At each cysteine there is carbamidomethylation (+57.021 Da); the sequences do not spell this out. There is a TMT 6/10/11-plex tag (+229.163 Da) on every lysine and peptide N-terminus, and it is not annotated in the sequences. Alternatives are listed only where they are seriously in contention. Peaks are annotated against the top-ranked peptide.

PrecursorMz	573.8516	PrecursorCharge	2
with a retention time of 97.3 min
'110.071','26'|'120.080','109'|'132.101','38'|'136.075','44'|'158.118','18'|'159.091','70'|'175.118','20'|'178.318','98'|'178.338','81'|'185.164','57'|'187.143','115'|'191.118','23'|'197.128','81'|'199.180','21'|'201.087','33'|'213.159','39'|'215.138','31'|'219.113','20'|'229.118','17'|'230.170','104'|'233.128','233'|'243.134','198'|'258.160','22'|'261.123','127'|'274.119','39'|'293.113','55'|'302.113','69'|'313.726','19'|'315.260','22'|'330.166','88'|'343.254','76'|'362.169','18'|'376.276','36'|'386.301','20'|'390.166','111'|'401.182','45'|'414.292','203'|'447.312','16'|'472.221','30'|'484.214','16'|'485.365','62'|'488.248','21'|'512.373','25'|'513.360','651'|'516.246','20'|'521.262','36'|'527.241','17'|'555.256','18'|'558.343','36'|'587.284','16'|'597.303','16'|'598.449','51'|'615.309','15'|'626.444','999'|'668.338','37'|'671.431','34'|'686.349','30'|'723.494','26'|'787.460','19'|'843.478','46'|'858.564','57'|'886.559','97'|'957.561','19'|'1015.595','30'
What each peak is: y1 +L (132.101), y4 +PYE (521.262), b1 +L (343.254), b2 +A (414.292), b3 +V (513.360), b4 +L (626.444), b5 +P (723.494), b6 +Y (886.559), b7 +E (1015.595), y2-H2O (243.134), a1 (315.260), a2 (386.301), a3 (485.365), a4 (598.449), a6 (858.564), int. VL-CO (185.164), int. VL (213.159), int. PY-CO (233.128), int. PY (261.123), int. YE (293.113), int. PYE (390.166), imm Y (136.075), cleaved tag (230.170)
Candidate: LAVLPYEL
P(correct): 0.99
Modifications: only the fixed ones | Matched intensity: 69% | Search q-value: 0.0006 | Protein match: RNA-binding protein NOB1 (NOB1, Q9ULX3) | Protein positions: 46-53 | Organism: Homo sapiens | Peptide ends: one end was not made by the enzyme | Stretches of unproven order: none

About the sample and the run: This sample is of Homo sapiens origin. Sample details: material: cultured cells. The enzyme used for digestion was trypsin. These are HCD spectra acquired on Orbitrap Fusion Lumos.